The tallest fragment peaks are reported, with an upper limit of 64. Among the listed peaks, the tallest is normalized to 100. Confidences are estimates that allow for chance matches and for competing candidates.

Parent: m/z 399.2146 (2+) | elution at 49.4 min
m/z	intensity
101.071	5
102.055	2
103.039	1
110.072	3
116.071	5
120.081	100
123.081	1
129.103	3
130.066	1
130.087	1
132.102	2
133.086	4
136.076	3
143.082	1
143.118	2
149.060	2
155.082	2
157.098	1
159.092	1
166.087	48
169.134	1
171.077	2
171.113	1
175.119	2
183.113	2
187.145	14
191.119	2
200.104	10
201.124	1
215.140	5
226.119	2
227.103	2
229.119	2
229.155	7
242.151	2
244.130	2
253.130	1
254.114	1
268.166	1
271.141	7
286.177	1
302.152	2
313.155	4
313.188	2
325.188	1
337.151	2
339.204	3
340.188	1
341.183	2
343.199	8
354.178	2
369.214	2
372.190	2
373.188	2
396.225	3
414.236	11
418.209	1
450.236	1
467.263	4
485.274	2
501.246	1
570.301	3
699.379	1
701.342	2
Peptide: TIQAAFF 95%
PTMs: none | Elemental formula: C39H56N8O10 | Intensity explained: 72% | Bond coverage: 5 of 6 | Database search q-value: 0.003 | Neutral mass: 796.415 Da | Residues whose order the peaks leave open: T1-I2
Ion assignments:
- Q immonium, 101.071
- F immonium, 120.081
- int AA, 143.082
- y1, 166.087
- a2, 187.145
- int QA, 200.104
- b2, 215.140
- int IQ, 242.151
- int QAA, 271.141
- y2, 313.155
- int IQA, 313.188
- b3-H2O, 325.188
- b3, 343.199
- b4-H2O, 396.225
- b4, 414.236
- int QAAF, 418.209
- b5-H2O, 467.263
- b5, 485.274

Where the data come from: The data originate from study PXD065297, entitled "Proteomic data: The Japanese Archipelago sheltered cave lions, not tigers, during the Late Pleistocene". Large felid subfossils from the Japanese Archipelago, long assumed to be tigers, were examined by ancient DNA, palaeoproteomics and radiocarbon dating to resolve their identity. Palaeoproteomics checked ancient bone peptides for lion- or tiger-diagnostic variants, using reference proteomes generated from bones of a modern museum lion and tiger; these runs are the modern reference specimens. Modern bone powder (20 mg) incubated in 50 mM ammonium bicarbonate at 65 °C, BCA-quantified, 20 µg digested overnight with trypsin, C18 StageTip cleanup; nanoLC C18 15 cm column, 77-min gradient, Orbitrap DDA. The sample: organism: Panthera tigris; material: bone; setting: modern museum specimen; extract: ammonium bicarbonate extraction, trypsin digestion. The proteins underwent trypsin digestion. Mass spectrometer: Orbitrap Exploris 480. Fragmentation method: HCD.